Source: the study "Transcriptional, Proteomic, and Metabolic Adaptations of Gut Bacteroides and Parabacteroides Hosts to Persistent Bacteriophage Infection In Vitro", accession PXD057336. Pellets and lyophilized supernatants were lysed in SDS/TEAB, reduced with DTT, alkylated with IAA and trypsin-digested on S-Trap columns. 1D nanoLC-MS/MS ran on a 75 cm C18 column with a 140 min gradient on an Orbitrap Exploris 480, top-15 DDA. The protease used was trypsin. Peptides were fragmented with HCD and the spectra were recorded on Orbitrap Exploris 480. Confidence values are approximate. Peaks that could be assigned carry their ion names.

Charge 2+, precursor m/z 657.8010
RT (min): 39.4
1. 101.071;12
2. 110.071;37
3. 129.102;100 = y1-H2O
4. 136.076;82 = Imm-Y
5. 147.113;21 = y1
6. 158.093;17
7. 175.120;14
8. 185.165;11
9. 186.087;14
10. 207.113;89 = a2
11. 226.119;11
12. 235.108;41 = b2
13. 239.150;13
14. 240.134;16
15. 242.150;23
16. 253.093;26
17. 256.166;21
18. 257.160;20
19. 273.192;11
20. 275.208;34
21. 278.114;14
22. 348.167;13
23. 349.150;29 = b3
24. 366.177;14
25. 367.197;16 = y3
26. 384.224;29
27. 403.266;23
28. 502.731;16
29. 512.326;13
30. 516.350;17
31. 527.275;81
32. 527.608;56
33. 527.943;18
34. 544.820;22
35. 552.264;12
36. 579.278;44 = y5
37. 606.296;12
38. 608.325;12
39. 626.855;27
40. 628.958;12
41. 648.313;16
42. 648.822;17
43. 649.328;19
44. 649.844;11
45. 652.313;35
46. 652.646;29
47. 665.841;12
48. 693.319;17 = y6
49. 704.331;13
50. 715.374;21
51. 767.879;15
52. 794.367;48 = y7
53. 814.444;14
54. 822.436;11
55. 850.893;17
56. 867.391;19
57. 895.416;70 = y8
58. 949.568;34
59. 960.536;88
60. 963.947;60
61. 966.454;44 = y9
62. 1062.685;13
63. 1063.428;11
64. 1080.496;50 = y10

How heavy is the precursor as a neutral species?
The calculation (m/z − 1.00728) × 2 returns 1313.587 Da.

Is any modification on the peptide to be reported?
No reportable modification.

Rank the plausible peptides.
AYNATTNPDGYK, near certain

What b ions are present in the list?
b2 and b3.

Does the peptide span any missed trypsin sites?
No.